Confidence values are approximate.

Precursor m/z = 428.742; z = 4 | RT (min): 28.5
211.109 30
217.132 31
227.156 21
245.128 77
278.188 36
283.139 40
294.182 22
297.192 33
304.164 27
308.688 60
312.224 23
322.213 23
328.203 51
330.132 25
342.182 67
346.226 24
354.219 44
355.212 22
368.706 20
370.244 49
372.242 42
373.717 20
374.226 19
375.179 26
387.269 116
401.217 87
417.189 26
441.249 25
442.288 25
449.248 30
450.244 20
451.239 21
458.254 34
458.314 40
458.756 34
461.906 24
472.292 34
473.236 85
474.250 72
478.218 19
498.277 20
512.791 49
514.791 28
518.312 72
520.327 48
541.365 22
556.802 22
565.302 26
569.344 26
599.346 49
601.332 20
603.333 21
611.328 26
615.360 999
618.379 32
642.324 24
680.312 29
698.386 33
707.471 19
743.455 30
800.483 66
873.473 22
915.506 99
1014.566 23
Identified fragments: y3 at 387.269 | y4 at 518.312 | y5 at 615.360 | y6 at 743.455 | y7 at 800.483 | y8 at 915.506 | y8^2 at 458.254 | y9 at 1014.566 | y10^2 at 565.302 | b6 at 698.386 | y3-NH3 at 370.244 | y8-H2O^2 at 449.248 | int. PF-CO at 217.132 | int. PF at 245.128 | int. PMI at 342.182 | int. PMIV at 441.249 | int. PFID at 473.236 | y8^2 13C at 458.756
Suggested sequence: PKPFIDVDGKPMIVR (prob. 99%)
Modifications: none | Elemental formula: C79H130N20O20S | Observed mass: 1710.939 Da

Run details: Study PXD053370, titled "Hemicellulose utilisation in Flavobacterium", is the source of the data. The sample comes from Flavobacterium sp. F52. The sample: strain: DSM2064 (UW101); material: whole cells; medium: minimal A medium with xyloglucan. The peptides result from digestion with trypsin. The mass spectrometer used for acquisition was Orbitrap Fusion.